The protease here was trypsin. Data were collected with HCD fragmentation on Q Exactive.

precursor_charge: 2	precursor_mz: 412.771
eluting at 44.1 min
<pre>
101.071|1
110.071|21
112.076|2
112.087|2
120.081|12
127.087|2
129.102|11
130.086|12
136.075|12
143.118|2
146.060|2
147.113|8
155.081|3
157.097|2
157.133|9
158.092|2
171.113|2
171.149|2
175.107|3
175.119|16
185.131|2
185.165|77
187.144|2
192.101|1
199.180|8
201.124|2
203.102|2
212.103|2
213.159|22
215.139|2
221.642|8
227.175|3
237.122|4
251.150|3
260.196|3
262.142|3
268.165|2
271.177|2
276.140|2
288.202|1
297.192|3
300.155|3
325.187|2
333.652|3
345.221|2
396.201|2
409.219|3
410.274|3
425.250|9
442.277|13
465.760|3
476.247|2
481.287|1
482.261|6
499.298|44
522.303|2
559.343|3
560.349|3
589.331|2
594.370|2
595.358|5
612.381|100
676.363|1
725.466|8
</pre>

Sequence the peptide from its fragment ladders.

The uncharged mass of the precursor at m/z 412.771 (2+) is 823.527 Da.

y ladder, starting at 19.018 for water plus a proton, read from the C-terminus:
y1 175.119: +156.101 = R
y2 288.202: +113.083 = L/I
y3 345.221: +57.019 = G
y4 442.277: +97.056 = P
y5 499.298: +57.021 = G
y6 612.381: +113.083 = L/I
y7 725.466: +113.085 = L/I
Delta (MH+ - last y): 99.07 = V

With a calculated mass of 823.528 Da, VILGPGLR is the matched peptide. These steps cannot tell L from I.

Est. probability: 0.99
Ions assigned: imm R-17 at 112.087, internal GP-28 at 127.087, internal LG-28 at 143.118, internal GP at 155.081, y1-17 at 158.092, internal LG at 171.113, y1 at 175.119, a2 at 185.165, internal IL-28 at 199.180, internal GPG at 212.103, b2 at 213.159, y4^2 at 221.642, internal IL at 227.175, internal LGP at 268.165, y2-17 at 271.177, y2 at 288.202, internal LGPG at 325.187, y3 at 345.221, y4-17 at 425.250, y4 at 442.277, y5 at 499.298, y6-17 at 595.358, y6 at 612.381, y7 at 725.466